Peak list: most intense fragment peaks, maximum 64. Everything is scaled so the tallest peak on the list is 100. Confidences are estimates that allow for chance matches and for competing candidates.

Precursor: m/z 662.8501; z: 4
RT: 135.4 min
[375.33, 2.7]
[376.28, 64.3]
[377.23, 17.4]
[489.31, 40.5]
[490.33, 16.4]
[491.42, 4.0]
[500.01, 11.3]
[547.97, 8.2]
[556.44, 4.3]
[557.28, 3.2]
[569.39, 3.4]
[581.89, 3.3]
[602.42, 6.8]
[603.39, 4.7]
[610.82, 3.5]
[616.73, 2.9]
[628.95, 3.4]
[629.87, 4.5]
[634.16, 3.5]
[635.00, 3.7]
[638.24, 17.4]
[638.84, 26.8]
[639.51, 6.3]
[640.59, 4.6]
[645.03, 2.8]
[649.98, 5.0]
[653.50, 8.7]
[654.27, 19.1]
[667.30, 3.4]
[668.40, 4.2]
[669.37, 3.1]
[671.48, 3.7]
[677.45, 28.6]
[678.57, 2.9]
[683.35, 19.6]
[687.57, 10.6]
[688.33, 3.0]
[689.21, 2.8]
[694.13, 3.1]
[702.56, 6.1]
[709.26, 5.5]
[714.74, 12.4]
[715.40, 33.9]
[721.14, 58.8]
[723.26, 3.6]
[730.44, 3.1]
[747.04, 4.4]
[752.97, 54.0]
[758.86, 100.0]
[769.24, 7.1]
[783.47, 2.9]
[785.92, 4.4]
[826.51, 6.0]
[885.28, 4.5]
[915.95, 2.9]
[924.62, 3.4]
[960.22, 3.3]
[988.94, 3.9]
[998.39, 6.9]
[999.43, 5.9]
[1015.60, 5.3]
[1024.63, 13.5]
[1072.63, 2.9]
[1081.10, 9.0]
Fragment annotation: y1+ +K[+229.1629] at 376.28 | y2+ +L at 489.31 | y3+ +L at 602.42 | y5+ +GA at 730.44 | y12++ at 687.57 | b3+ +[+229.1629]-EPI at 569.39 | b4+ +V at 668.40 | b7+ +DNT at 998.39 | b7++ at 500.01 | y1+ M+1 at 377.23 | y2+ M+1 at 490.33
Proposed peptide: [+229.1629]-EPIVDNTNYGADEEAAGALLK[+229.1629]
Est. probability: 99%
Alternatives: none
Formula: C110[13C]8H188N26[15N]2O40
Calculated monoisotopic mass: 2647.3747 Da
Precursor error: -1.3 ppm
Share of listed intensity explained: 25%
Organism: Homo sapiens
Stretches of unproven order: E1-I3, D5-T7, N8-Y9, G10-A16, G17-A18

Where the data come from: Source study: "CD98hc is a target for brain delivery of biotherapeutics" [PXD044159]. Source species: Homo sapiens. The proteins were cleaved with trypsin. Fragment spectra were generated by CID and measured on Orbitrap Fusion. Expect fragment mass errors of up to 0.5 m/z.